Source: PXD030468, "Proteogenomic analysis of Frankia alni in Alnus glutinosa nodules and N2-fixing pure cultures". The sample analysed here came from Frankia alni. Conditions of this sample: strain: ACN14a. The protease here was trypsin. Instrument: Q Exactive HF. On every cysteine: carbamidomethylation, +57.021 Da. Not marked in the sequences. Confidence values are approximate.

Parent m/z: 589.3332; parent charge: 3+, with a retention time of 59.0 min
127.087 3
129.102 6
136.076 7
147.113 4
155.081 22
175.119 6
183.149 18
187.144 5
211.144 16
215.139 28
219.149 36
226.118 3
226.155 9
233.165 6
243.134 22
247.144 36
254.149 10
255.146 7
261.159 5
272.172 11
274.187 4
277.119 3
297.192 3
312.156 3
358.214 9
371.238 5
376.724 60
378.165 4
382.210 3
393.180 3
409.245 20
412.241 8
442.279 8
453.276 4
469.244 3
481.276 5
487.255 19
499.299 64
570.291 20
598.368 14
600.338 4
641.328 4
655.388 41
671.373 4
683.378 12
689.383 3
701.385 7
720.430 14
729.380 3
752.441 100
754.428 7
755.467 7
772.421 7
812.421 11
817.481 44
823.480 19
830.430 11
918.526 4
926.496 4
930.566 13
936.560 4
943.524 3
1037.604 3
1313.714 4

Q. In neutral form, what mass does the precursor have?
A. Subtract 1.00728 from the m/z and multiply the result by 3: 1764.978 Da.

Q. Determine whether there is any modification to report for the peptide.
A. The answer is no.

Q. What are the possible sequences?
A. LEPLFETIAPGVGAVPR
Confidence: 99%

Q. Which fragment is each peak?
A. 127.087 [int. PG-CO]; 155.081 [int. PG]; 175.119 [y1]; 183.149 [int. PL-CO]; 211.144 [int. PL]; 215.139 [a2]; 226.118 [int. APG]; 233.165 [int. LF-CO]; 243.134 [b2]; 254.149 [int. PGV]; 255.146 [y2-NH3]; 261.159 [int. LF]; 272.172 [y2]; 277.119 [int. FE]; 358.214 [int. PLF]; 371.238 [y3]; 376.724 [y8^2]; 378.165 [int. FET]; 382.210 [int. PGVGA]; 412.241 [y9^2]; 442.279 [y4]; 453.276 [b4]; 481.276 [int. PGVGAV]; 487.255 [int. EPLF]; 499.299 [y5]; 598.368 [y6]; 600.338 [b5]; 655.388 [y7]; 701.385 [a6]; 729.380 [b6]; 752.441 [y8]; 812.421 [b7-H2O]; 823.480 [y9]; 830.430 [b7]; 936.560 [y10]; 943.524 [b8]; 1037.604 [y11]; 1313.714 [y13]

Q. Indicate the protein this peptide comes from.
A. 6-phosphogluconate dehydrogenase (gnd, Q0RQF3), residues 144 to 160.

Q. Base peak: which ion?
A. The ion y8 accounts for m/z 752.441: the last 8 residues (PGVGAVPR), charge 1+.

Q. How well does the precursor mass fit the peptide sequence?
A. Calculation gives m/z 589.3331, hence an error of +0.2 ppm.